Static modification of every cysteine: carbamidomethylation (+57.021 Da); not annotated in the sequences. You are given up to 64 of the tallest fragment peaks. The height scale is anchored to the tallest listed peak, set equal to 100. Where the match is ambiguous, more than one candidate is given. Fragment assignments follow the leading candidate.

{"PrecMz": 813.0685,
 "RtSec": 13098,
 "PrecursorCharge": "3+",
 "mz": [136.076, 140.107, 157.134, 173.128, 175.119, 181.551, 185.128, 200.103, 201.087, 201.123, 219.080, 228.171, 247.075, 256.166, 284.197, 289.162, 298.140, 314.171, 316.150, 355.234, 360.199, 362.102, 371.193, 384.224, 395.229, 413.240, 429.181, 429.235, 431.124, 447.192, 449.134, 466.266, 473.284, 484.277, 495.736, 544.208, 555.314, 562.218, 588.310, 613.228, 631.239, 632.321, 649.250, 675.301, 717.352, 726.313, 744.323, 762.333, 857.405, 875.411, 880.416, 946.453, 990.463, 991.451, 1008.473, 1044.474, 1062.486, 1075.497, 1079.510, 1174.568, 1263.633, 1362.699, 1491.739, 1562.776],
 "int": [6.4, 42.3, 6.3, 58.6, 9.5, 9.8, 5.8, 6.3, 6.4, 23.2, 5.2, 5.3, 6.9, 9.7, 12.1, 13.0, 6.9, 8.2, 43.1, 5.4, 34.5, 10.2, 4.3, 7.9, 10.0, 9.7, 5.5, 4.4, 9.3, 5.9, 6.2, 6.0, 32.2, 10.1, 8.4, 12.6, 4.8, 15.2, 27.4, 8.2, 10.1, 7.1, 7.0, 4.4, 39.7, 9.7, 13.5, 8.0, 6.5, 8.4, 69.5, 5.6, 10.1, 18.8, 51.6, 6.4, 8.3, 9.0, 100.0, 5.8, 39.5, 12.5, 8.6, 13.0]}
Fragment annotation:
y1: 175.119
y2: 289.162
y3: 360.199
y4: 473.284
y5: 588.310
y6: 717.352
y7: 880.416
y8: 1008.473
y9: 1079.510
y10: 1263.633
y10^2+: 632.321
y11: 1362.699
y12: 1491.739
y13: 1562.776
b2: 201.123
b3: 316.150
b4: 447.192
b5: 562.218
b6: 649.250
b7: 762.333
b8: 875.411
b9: 946.453
b10: 1075.497
b11: 1174.568
y8-H2O: 990.463
y8-NH3: 991.451
y8-H2O^2+: 495.736
y9-NH3: 1062.486
b3-H2O: 298.140
b4-H2O: 429.181
b5-H2O: 544.208
b6-H2O: 631.239
b7-H2O: 744.323
b8-H2O: 857.405
a2: 173.128
IA-CO internal: 157.134
IA internal: 185.128
AQ internal: 200.103
AE internal: 201.087
DM-CO internal: 219.080
K(+56.03)A-CO internal: 228.171
DM internal: 247.075
K(+56.03)A internal: 256.166
VK(+56.03) internal: 284.197
IAE internal: 314.171
VK(+56.03)A internal: 355.234
DMD internal: 362.102
K(+56.03)AQ internal: 384.224
EVK(+56.03)-H2O internal: 395.229
EVK(+56.03) internal: 413.240
DSII internal: 429.235
DMDS internal: 449.134
AEVK(+56.03) internal: 484.277
immonium Y: 136.076
Best hit: SLDMDSIIAEVK(+56.03)AQYEDIANR
Match confidence: very likely, 90%
Also possible: n/a
Mods: propionylation on K12; Molecular formula: C104H169N27O38S; Calculated monoisotopic mass: 2436.1843 Da; Mass error: -0.2 ppm; Matched intensity: 89%; Backbone bonds with an ion: 19 of 20; From protein: Keratin, type II cytoskeletal 8 (KRT8, P05787); Position in protein: 253-273; Protein's organism: Homo sapiens; Order not shown by the fragments: S1-L2

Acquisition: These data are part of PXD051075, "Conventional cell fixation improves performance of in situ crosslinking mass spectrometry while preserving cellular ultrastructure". The study covers Escherichia coli and Homo sapiens. Enzymatic digestion was performed using trypsin. Mass spectrometer Orbitrap Eclipse, fragmentation HCD.